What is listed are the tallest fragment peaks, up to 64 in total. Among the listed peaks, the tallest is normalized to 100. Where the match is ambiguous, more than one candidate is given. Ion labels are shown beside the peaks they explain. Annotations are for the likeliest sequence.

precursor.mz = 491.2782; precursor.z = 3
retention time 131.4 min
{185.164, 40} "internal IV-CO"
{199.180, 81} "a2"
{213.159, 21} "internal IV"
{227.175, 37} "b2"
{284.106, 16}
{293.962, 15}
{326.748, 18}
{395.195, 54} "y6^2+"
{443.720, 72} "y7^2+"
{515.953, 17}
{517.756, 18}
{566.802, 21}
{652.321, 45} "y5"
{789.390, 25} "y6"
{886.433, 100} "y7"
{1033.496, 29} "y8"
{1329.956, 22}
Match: LLIVFPHFC(cam)LGR
How sure: 90%
Elemental formula: C71H110N18O14S; Error: -2.8 ppm; Matched intensity: 80%; From protein: Retinal-specific phospholipid-transporting ATPase ABCA4 (ABCA4, P78363); Taxon: Homo sapiens

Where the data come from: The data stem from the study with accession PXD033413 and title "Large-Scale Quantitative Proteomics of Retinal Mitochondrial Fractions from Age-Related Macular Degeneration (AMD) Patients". Derived from Homo sapiens. Sample conditions: material: retinal pigment epithelium, organelle-enriched fraction; clinical group: no AMD (Minnesota Grading System stage 1). Protein digestion was performed with trypsin. Spectra were acquired on Orbitrap Fusion Lumos.